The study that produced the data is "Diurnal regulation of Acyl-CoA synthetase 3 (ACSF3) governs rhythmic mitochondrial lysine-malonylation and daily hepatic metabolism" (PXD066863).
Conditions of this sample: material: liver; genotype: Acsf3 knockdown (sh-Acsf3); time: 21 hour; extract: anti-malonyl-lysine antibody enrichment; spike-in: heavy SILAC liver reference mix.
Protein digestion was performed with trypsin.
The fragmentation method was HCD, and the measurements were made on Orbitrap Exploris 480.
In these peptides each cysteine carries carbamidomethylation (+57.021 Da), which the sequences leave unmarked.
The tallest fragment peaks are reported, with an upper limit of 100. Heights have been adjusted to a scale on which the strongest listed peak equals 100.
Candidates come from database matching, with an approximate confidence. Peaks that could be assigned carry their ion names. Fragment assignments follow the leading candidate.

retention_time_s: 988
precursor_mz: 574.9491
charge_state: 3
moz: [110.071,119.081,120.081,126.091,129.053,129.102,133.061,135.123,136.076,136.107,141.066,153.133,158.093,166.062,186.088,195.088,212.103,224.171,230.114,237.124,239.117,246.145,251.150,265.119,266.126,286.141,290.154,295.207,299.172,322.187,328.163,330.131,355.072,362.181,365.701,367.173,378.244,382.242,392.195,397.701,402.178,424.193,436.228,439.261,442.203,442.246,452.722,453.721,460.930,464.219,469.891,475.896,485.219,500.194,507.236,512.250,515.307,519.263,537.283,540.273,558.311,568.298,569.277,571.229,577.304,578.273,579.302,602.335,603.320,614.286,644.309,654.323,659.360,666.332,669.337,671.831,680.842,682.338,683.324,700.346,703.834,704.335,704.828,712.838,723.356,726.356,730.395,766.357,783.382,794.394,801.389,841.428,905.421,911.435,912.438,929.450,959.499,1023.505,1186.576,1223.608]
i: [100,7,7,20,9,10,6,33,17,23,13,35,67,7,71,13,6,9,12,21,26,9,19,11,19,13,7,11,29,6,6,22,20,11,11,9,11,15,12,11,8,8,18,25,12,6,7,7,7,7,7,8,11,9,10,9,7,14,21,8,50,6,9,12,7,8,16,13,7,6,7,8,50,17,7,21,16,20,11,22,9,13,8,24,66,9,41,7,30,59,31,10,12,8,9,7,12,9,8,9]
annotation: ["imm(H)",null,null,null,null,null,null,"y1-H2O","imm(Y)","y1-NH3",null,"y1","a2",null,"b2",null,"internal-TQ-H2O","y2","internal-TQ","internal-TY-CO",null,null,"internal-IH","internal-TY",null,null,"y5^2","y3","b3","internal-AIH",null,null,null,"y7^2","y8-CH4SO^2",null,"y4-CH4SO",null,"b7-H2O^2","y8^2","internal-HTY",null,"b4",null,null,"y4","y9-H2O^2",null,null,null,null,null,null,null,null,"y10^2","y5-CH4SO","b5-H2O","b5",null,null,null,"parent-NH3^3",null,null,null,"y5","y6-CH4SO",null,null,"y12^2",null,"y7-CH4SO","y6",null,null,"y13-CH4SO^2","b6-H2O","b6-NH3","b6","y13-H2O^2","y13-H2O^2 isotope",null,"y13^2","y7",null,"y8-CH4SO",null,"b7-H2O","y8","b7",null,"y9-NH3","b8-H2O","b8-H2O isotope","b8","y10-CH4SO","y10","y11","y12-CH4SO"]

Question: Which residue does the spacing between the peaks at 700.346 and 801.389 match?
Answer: A gap of 101.043 fits threonine (T), residue mass 101.048.

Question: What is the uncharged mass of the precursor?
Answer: The calculation (m/z − 1.00728) × 3 returns 1721.825 Da.

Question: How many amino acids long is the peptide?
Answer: 16 residues in total.

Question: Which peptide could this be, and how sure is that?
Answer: NAIHTYTQAGSHM(ox)AAK(+6) - firm

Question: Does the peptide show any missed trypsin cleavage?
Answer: No site was missed.

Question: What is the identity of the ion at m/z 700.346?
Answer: Peak at m/z 700.346, assigned b6: the first 6 residues (NAIHTY), charge 1+.

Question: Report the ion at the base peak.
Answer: m/z 110.071 corresponds to imm(H), i.e. the immonium ion of histidine.

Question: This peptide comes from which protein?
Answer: Catalase (Cat, P24270), residues 507 to 522.